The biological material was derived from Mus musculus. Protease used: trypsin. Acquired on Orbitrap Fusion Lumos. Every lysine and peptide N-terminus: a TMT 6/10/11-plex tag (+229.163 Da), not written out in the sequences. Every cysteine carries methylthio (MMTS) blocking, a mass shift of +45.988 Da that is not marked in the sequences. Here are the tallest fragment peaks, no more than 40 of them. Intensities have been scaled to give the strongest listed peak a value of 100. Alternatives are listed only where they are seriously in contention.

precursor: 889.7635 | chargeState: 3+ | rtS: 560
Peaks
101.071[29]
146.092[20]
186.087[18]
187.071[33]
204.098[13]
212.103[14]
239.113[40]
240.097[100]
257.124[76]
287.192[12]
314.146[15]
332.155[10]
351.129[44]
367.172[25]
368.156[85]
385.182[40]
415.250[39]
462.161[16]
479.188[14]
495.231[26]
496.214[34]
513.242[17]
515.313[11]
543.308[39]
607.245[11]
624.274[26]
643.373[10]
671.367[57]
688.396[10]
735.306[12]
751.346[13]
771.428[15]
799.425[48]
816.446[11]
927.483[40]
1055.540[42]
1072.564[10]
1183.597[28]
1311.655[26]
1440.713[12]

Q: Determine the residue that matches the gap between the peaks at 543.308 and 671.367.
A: That is a gap of 128.059, so it matches glutamine (Q) (residue mass 128.059).

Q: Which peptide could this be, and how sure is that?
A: {"GQQQQQQQQQQQQQQQQQQG": 0.99}

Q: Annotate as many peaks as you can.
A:
204.098,y2
332.155,y3
287.192,b1
415.250,b2
543.308,b3
671.367,b4
799.425,b5
927.483,b6
1055.540,b7
1183.597,b8
1311.655,b9
186.087,y2-H2O
187.071,y2-NH3
314.146,y3-H2O
515.313,a3
643.373,a4
771.428,a5
385.182,int. QQQ
513.242,int. QQQQ
101.071,Q immonium

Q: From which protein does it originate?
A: Angiomotin-like protein 1 (Amotl1, Q9D4H4), residues 203 to 222.

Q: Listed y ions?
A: y2 and y3.

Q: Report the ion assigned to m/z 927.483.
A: The peak at m/z 927.483 comes from b6, that is, the first 6 residues (GQQQQQ), charge 1+.